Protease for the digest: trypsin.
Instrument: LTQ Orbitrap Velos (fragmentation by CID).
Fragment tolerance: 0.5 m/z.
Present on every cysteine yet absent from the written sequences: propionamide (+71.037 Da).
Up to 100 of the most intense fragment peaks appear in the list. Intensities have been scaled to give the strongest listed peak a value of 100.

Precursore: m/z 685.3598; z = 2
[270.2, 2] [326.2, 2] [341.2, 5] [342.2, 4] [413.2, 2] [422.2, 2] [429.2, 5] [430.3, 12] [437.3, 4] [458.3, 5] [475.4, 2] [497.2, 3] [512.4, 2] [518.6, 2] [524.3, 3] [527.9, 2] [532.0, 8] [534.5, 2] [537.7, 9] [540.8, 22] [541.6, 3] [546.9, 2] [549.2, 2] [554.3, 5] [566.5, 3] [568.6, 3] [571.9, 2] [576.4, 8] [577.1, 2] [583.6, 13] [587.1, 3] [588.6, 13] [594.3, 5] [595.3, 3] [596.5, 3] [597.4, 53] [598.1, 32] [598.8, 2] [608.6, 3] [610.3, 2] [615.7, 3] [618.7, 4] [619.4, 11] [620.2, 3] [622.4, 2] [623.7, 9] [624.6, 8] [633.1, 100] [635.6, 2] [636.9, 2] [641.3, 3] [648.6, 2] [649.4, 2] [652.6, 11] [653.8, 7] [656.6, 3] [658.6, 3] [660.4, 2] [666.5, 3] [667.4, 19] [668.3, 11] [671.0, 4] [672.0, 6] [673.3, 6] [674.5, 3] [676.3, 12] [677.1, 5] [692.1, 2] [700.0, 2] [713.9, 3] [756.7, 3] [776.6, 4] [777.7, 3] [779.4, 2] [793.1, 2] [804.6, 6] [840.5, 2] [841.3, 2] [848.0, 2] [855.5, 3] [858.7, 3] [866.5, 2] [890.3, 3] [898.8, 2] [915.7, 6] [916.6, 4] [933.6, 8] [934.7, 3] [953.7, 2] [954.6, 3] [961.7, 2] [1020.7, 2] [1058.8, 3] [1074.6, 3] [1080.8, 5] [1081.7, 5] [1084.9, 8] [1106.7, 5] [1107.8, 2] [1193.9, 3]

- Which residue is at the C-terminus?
  Serine, symbol S.

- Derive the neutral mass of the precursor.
  The value is 1368.705 Da, the product of (m/z − 1.00728) and 2.

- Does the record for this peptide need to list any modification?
  None to report.

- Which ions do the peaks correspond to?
  437.3 [y4] | 594.3 [b5] | 804.6 [b7 +PI] | 933.6 [b8 +E] | 540.8 [b9^2+ +F] | 597.4 [b10^2+ +L] | 633.1 [b11^2+ +A] | 576.4 [b5-18] | 673.3 [b6-18] | 532.0 [b9-18^2+] | 676.3 [precursor-18^2+] | 595.3 [b5 13C] | 934.7 [b8 13C]

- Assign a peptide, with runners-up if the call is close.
  ERPPNPIEFLAS - near certain

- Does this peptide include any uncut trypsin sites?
  Zero missed sites.

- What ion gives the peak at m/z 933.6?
  Ion b8 is the peak at m/z 933.6: the first 8 residues (ERPPNPIE), charge 1+.